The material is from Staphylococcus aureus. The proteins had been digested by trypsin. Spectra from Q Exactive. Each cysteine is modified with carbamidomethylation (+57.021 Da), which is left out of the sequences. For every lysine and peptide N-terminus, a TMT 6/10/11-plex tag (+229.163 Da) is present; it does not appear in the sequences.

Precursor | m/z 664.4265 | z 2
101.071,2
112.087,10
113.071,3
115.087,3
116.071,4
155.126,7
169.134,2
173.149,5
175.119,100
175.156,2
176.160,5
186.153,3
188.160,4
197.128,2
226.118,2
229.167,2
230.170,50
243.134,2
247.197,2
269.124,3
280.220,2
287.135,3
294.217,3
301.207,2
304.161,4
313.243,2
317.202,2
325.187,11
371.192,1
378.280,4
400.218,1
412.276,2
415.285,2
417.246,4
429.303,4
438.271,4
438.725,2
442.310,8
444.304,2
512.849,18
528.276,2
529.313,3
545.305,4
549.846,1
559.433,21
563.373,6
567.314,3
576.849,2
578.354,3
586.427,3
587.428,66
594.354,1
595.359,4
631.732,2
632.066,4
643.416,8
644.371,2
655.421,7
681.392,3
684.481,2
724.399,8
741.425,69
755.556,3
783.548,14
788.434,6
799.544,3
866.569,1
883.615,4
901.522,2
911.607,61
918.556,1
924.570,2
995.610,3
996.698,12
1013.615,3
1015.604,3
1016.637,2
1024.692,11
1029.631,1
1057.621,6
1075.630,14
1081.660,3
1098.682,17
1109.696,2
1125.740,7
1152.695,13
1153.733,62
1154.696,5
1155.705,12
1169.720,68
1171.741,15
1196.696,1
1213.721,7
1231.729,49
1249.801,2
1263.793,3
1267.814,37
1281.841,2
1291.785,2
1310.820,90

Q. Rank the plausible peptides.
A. {"KPVQIER": "99%"}

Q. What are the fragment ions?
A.
- 175.119: y1 +R
- 304.161: y2 +E
- 417.246: y3 +I
- 545.305: y4 +Q
- 644.371: y5 +V
- 741.425: y6 +P
- 587.428: b1 +K
- 684.481: b2 +P
- 783.548: b3 +V
- 911.607: b4 +Q
- 1024.692: b5 +I
- 512.849: b5++
- 1153.733: b6 +E
- 287.135: y2-NH3
- 400.218: y3-NH3
- 528.276: y4-NH3
- 724.399: y6-NH3
- 559.433: a1
- 755.556: a3
- 883.615: a4
- 996.698: a5
- 1125.740: a6
- 655.421: prec-H2O++
- 169.134: internal PV-CO
- 197.128: internal PV
- 243.134: internal IE
- 325.187: internal PVQ
- 371.192: internal QIE
- 438.271: internal PVQI
- 567.314: internal PVQIE
- 101.071: immonium Q
- 112.087: immonium R-NH3
- 230.170: tag ion

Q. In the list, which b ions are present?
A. b1, b2, b3, b4, b5 and b6.